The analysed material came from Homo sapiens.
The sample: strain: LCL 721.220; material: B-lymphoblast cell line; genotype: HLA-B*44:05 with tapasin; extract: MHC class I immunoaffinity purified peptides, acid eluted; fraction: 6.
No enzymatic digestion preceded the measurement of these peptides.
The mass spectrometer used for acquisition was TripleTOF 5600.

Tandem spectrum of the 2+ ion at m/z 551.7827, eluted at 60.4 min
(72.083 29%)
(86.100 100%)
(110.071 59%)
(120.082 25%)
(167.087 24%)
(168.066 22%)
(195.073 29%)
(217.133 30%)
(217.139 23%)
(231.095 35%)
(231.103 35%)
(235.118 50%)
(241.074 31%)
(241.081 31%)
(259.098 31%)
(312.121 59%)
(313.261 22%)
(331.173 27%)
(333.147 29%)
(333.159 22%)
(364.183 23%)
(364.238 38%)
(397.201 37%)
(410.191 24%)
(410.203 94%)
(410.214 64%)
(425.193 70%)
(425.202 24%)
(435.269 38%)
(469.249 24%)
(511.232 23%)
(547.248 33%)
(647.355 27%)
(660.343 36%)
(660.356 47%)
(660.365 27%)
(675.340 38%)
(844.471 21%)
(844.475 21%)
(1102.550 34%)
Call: EEALLHPFF, probability 0.98
Elemental formula: C54H75N11O14; Calculated monoisotopic mass: 1101.5495 Da; Backbone bonds with an ion: 4 of 8; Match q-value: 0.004; Protein: Cell division cycle 7-related protein kinase (CDC7, O00311); Location: 561-569; Taxon: Homo sapiens; Neutral mass: 1101.551 Da; Residues the ladder does not order: A3-L4, L5-H6, P7-F8
Interpreted peaks:
ion	m/z
y3	410.203
y5	660.356
y7	844.471
b8²⁺	469.249
b2-H2O	241.081
b3-H2O	312.121
b4-H2O	425.202
b6-H2O	675.340
a2	231.095
prec	1102.550
int(ALLH)	435.269
immonium H	110.071
immonium F	120.082